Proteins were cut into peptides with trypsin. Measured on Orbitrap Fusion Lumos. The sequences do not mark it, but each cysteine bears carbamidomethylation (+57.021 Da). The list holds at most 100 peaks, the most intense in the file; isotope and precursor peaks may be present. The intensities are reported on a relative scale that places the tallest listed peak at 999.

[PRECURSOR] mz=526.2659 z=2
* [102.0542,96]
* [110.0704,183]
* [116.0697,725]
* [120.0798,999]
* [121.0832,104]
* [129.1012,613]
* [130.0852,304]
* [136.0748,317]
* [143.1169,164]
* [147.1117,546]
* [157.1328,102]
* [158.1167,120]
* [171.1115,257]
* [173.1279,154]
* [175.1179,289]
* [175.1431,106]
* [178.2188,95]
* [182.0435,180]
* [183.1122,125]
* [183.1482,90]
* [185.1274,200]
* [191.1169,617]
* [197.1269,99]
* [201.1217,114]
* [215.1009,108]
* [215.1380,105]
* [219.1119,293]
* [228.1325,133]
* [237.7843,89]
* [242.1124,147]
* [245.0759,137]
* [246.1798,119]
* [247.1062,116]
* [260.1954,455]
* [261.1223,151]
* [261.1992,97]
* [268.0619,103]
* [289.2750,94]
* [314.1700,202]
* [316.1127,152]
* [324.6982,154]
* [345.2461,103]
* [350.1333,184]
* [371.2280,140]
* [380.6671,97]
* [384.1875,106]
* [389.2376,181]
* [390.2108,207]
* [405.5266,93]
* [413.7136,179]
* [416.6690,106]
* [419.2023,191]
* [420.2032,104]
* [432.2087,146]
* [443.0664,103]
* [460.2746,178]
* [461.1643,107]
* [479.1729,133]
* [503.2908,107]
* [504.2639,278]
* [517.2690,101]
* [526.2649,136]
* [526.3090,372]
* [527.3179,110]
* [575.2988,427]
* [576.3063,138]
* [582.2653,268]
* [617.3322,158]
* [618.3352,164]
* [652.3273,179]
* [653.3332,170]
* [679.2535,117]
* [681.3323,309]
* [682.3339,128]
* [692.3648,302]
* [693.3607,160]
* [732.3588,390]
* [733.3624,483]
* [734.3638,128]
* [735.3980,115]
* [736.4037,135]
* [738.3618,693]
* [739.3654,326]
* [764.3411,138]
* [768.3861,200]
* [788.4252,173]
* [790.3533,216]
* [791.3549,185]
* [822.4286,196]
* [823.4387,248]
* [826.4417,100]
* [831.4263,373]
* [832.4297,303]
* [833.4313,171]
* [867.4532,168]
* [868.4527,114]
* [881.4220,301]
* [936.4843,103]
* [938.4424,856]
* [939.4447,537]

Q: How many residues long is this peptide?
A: It contains 9 residues.

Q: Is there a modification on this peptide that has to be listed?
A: Yes; methylation on E3.

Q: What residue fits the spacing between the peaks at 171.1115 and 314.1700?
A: The separation is 143.0585, consistent with glutamate (E) with methylation at residue mass 143.0582.

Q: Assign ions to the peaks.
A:
- y1+ +K, 147.11
- y2+ +I, 260.20
- y3+ +E, 389.24
- y4+ +D, 504.26
- y5+ +A, 575.30
- y6+ +Y, 738.36
- y7+ +E(me), 881.42
- y8+ +G, 938.44
- b2+ +LG, 171.11
- b3+ +E(me), 314.17
- y1-H2O+, 129.10
- y1-NH3+, 130.09
- y3-H2O+, 371.23
- y7-H2O++, 432.21
- a2+, 143.12
- p++, 526.26
- internal ADE, 316.11
- internal YAD, 350.13
- internal YADE, 479.17
- imm(E), 102.05
- imm(Y), 136.07
- y2+ 13C, 261.20
- y5+ 13C, 576.31
- y6+ 13C, 739.37
- y8+ 13C, 939.44

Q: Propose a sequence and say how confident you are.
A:
#1 LGE(me)YADEIK 90%

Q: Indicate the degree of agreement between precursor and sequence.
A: The calculated m/z is 526.2689, so the error is -5.8 ppm.